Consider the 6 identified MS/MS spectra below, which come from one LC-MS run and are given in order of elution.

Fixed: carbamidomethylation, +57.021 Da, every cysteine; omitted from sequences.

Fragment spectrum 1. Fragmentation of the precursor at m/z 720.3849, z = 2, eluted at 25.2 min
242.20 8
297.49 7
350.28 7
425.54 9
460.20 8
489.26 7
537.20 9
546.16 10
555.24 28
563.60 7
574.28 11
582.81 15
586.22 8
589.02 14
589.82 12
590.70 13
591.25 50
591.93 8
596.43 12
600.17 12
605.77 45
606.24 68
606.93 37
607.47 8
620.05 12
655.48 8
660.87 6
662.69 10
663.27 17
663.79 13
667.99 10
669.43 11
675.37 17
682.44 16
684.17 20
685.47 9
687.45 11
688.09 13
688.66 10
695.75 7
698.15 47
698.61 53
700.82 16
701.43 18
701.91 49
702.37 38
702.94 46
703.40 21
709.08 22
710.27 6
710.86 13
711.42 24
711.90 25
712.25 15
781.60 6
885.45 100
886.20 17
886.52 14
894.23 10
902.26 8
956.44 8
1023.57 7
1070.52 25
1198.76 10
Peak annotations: 546.16 y4, 675.37 y5, 885.45 y7, 956.44 y8, 1070.52 y9, 1198.76 y10, 663.79 y11++, 242.20 b2, 555.24 b5, 1023.57 b9, 537.20 b5-H2O, 711.42 p-H2O++
Match: LQQNAPLEENKR
Chance of being right: 99%
Competing matches: none
Monoisotopic mass: 1438.7528 Da
Precursor error: +1.7 ppm
Cleavages seen: 8 of 11

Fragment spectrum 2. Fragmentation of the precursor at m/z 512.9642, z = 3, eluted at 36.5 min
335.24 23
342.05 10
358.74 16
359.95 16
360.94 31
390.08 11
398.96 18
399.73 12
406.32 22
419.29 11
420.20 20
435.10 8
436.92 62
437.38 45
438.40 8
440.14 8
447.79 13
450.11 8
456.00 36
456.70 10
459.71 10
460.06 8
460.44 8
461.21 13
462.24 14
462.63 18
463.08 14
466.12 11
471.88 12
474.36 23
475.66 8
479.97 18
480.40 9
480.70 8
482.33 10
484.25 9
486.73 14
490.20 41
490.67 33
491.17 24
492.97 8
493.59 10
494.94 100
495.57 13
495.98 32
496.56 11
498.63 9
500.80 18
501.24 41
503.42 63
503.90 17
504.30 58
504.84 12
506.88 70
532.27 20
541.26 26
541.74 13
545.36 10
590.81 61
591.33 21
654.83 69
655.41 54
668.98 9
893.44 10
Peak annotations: 419.29 y4, 532.27 y5, 420.20 y8++, 541.26 y10++, 590.81 y11++, 654.83 y12++, 435.10 b8++, 503.42 b9++, 475.66 y9-H2O++
Match: VEKVLEAVHIASNK
Chance of being right: 99%
Competing matches: none
Monoisotopic mass: 1535.8671 Da
Precursor error: +2.4 ppm
Cleavages seen: 7 of 13

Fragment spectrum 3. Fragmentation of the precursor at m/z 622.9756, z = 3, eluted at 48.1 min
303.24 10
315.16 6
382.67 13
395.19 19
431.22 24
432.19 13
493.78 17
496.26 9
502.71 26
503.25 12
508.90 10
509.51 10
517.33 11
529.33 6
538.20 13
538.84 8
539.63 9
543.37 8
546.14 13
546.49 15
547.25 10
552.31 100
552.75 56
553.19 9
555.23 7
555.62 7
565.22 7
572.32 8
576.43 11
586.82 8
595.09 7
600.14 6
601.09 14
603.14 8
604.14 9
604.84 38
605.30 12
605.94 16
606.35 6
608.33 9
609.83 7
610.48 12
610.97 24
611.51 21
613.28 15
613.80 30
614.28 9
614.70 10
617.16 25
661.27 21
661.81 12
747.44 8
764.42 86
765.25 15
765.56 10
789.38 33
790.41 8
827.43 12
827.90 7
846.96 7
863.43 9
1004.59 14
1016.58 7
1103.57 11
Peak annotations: 303.24 y2, 431.22 y3, 546.14 y4, 764.42 y6, 382.67 y6++, 863.43 y7, 539.63 y9++, 789.38 b6, 1004.59 b8, 502.71 b8++, 1103.57 b9, 552.31 b9++, 661.27 b11++, 846.96 b14++, 529.33 y4-NH3, 747.44 y6-NH3, 608.33 b5-H2O, 493.78 b8-H2O++, 543.37 b9-H2O++, 496.26 y8++ or b4-NH3, 765.25 y6 isotope, 790.41 b6 isotope
Match: QQQQLYSQVFADQQR
Chance of being right: 99%
Competing matches: none
Monoisotopic mass: 1865.9020 Da
Precursor error: +1.6 ppm
Cleavages seen: 7 of 14

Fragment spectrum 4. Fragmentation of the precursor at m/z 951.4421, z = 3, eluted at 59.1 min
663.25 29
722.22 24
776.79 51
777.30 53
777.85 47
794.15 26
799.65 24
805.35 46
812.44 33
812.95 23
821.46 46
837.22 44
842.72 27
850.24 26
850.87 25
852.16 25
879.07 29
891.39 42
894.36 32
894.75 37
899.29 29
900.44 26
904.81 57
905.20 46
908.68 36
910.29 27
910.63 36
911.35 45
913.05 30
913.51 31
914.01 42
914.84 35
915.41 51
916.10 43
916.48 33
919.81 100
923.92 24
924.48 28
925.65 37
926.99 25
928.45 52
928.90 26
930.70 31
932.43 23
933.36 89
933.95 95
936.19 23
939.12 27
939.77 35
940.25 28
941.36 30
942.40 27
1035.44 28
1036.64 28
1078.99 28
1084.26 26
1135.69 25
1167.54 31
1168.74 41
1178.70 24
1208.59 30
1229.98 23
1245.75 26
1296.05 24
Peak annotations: 821.46 y14++, 913.51 y16++, 1035.44 y18++, 1078.99 y19++, 1229.98 y22++, 1296.05 b23++, 1135.69 y10 or y20-H2O++
Match: YTENGMSEDLAYKNTVECITGTISR
Chance of being right: 90%
Competing matches: none
Monoisotopic mass: 2851.3004 Da
Precursor error: +1.4 ppm
Cleavages seen: 6 of 24
Organism: Arabidopsis thaliana

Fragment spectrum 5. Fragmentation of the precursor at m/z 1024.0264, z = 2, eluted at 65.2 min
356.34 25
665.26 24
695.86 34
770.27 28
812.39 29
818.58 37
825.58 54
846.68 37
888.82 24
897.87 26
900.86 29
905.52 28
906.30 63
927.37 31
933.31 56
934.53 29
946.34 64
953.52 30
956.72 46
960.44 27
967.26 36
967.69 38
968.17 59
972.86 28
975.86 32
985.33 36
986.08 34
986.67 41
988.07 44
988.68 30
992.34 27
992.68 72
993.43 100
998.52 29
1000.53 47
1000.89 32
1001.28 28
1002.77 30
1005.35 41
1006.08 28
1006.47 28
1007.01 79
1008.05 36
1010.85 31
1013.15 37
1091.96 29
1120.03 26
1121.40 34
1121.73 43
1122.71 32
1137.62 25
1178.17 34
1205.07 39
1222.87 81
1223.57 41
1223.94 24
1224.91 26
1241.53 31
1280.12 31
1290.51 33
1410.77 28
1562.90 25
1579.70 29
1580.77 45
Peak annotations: 818.58 y7, 905.52 y8, 992.68 y9, 1121.73 y10, 1222.87 y11, 967.69 y17++, 825.58 b7, 356.34 y3-NH3, 1562.90 y14-NH3, 1122.71 y10 isotope
Match: ILQIEDLTESSTDNDLIK
Chance of being right: 90%
Competing matches: none
Monoisotopic mass: 2046.0368 Da
Precursor error: +0.7 ppm
Cleavages seen: 6 of 17
Organism: Arabidopsis thaliana

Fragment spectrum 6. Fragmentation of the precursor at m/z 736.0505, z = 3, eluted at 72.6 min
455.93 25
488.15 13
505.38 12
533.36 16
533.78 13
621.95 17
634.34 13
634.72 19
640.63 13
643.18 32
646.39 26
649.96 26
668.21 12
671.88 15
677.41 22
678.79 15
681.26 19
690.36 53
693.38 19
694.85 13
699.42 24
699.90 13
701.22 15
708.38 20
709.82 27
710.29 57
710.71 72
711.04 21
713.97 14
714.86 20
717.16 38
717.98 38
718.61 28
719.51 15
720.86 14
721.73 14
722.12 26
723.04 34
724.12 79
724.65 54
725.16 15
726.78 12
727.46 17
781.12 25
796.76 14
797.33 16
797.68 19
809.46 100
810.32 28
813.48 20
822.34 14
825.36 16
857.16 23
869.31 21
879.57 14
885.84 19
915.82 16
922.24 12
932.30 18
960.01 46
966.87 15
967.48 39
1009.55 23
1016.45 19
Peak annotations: 646.39 y6, 809.46 y7, 1009.55 y9, 643.18 b13++, 699.42 b14++, 781.12 b15++, 960.01 b19++, 690.36 b14-H2O++, 810.32 y7 isotope
Match: QLAGGLDTLTLNSLYDDGALR
Chance of being right: 90%
Competing matches: none
Monoisotopic mass: 2205.1277 Da
Precursor error: +0.9 ppm
Cleavages seen: 5 of 20

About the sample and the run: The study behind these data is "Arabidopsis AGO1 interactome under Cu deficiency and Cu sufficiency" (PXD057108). The analysed material came from Arabidopsis thaliana. Recorded for this sample: strain: Col-0; material: seedlings; time: 12 days growth; extract: Strep-Tactin affinity purification of TST-AGO1 complexes. Digestion: trypsin. Mass spectrometer Orbitrap Fusion, fragmentation CID. Fragment m/z values are accurate only to about 0.5.